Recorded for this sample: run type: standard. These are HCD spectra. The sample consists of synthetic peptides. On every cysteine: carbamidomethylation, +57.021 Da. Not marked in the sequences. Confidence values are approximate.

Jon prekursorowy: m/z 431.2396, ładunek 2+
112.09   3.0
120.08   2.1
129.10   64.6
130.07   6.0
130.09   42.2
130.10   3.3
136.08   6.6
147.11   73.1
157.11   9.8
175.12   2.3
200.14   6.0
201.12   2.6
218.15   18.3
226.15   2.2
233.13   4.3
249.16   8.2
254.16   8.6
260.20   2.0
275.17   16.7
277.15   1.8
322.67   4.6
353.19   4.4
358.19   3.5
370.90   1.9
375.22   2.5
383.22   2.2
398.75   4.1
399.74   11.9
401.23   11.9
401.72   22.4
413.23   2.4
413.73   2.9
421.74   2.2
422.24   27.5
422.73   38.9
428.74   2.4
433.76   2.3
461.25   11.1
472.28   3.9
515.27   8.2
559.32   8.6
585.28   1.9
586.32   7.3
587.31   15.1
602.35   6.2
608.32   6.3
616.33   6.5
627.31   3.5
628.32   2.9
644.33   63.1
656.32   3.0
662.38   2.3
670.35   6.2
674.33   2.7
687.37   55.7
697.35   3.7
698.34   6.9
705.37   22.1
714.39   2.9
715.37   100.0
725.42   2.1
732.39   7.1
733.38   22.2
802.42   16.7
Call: RPFWGAK 0.99
Chemical formula: C42H60N12O8; Calculated monoisotopic mass: 860.4657 Da; Error: -1.2 ppm; Precursor neutral mass: 860.465 Da
What each peak is: [(112.09, "R-NH3 immonium"), (120.08, "F immonium"), (129.10, "y_1-H2O"), (130.09, "y_1-NH3"), (147.11, "y_1"), (200.14, "y_2-H2O"), (201.12, "y_2-NH3"), (218.15, "y_2"), (254.16, "b_2"), (275.17, "y_3"), (322.67, "b_5 2+"), (353.19, "y_6 2+"), (358.19, "b_6 2+"), (383.22, "b_3-H2O"), (401.23, "b_3"), (422.24, "p-H2O 2+"), (422.73, "p-NH3 2+"), (461.25, "y_4"), (587.31, "b_4"), (608.32, "y_5"), (616.33, "a_5"), (627.31, "b_5-NH3"), (644.33, "b_5"), (687.37, "a_6"), (697.35, "b_6-H2O"), (698.34, "b_6-NH3"), (705.37, "y_6"), (715.37, "b_6")]